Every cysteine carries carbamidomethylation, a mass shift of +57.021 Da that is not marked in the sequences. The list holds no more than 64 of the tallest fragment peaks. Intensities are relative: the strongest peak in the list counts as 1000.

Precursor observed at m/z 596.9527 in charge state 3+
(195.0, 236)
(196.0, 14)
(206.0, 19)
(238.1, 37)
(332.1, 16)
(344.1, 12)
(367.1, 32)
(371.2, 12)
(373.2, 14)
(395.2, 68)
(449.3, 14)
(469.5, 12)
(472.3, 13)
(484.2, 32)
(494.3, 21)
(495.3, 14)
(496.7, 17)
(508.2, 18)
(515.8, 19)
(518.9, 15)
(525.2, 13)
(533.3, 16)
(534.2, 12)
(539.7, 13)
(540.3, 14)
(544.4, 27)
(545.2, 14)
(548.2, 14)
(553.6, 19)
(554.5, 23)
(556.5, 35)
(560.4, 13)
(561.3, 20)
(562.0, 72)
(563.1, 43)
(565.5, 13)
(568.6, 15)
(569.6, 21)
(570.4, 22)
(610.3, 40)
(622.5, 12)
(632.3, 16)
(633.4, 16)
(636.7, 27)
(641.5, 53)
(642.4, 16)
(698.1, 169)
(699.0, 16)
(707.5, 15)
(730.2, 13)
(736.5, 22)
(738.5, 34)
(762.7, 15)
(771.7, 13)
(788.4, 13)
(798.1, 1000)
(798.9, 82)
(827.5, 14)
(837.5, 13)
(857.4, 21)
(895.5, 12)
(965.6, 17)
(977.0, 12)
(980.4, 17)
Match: not identified

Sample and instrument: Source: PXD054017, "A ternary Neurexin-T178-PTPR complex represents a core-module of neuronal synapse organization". The study covers Mus musculus and Rattus norvegicus. Experimental condition: material: brain membrane fraction; treatment: affinity purification with anti-NRX1-3; method: Orbitrap Elite, CID top10. The proteins underwent trypsin digestion. The fragment scans are low resolution (about ±0.5 m/z).